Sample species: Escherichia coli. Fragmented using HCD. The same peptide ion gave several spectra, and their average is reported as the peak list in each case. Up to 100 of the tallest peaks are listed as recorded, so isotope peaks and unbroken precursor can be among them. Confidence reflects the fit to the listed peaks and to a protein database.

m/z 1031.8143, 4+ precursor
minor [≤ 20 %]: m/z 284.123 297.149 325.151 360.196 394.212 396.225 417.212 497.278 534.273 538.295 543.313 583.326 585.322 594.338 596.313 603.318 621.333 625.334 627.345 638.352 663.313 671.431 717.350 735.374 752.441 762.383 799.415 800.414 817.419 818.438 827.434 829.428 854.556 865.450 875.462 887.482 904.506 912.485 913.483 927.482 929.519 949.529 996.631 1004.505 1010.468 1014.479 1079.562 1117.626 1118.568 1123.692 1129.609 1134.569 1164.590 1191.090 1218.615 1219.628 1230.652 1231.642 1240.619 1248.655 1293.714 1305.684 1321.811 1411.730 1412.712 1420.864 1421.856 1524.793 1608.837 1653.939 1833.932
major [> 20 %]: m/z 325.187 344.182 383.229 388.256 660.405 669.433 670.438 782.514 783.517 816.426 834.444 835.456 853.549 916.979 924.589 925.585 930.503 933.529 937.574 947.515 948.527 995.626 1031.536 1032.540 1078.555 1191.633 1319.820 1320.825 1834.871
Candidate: TAFSTLNVLPPAQLTN(+0.98)LNELGYLTMTPVQAAALPAILAGK, probability 0.45 / TAFSTLNVLPPAQLTNLN(+0.98)ELGYLTMTPVQAAALPAILAGK, probability 0.45
The site of the modification is ambiguous.
From protein: ATP-dependent RNA helicase DbpA (dbpA, P21693); Residues: 2-41
Peak assignments under the best match: 325.187 int. PVQ, 388.256 y4, 394.212 int. PPAQ, 396.225 int. PVQA, 538.295 int. PVQAAA, 603.318 b6-H2O, 621.333 b6, 660.405 y14^2+, 669.433 y7, 670.438 y7 iso1, 671.431 y7 iso2, 717.350 b7-H2O, 735.374 b7, 782.514 y8, 783.517 y8 iso1, 816.426 b8-H2O, 817.419 b8-NH3, 818.438 y17-NH3^2+, 834.444 b8, 835.456 b8 iso1, 853.549 y9, 854.556 y9 iso1, 924.589 y10, 925.585 y10 iso1, 929.519 b9-H2O, 930.503 b9-NH3, 947.515 b9, 948.527 b9 iso1, 949.529 b9 iso2, 995.626 y11, 996.631 y11 iso1, 1123.692 y12, 1319.820 y14, 1320.825 y14 iso1, 1321.811 y14 iso2, 1420.864 y15, 1421.856 y15 iso1